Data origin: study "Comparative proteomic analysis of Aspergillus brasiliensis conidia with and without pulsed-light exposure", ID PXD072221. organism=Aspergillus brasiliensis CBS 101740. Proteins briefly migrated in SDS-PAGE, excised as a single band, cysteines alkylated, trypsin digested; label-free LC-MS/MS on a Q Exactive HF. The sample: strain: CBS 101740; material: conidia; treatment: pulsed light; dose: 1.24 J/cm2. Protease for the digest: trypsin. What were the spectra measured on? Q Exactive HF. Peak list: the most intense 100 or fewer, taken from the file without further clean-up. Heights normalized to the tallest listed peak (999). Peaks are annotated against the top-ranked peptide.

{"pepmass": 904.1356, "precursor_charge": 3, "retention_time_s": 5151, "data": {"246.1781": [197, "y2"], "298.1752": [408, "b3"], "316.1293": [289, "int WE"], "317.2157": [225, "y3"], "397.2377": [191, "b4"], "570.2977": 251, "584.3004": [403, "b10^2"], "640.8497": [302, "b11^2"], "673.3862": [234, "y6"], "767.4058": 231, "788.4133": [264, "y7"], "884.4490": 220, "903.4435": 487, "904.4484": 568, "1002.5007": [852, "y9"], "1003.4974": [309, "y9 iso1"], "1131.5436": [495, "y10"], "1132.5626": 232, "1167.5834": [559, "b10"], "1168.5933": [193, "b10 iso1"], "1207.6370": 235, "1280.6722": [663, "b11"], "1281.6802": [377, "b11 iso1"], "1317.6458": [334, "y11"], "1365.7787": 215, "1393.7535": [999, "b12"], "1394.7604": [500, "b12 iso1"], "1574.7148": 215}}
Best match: SPIVQELRDELLWEVDDLDQAVK - high, 99%
Calculated mass: 2709.3861 Da | Error: -0.4 ppm | Bond coverage: 11 of 22 | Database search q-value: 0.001 | Organism: Aspergillus brasiliensis | Observed mass: 2709.385 Da | Cleavage: one end was not made by the enzyme | Residues whose order the peaks leave open: S1-I3, Q5-E10, V15-D16, L18-Q20, V22-K23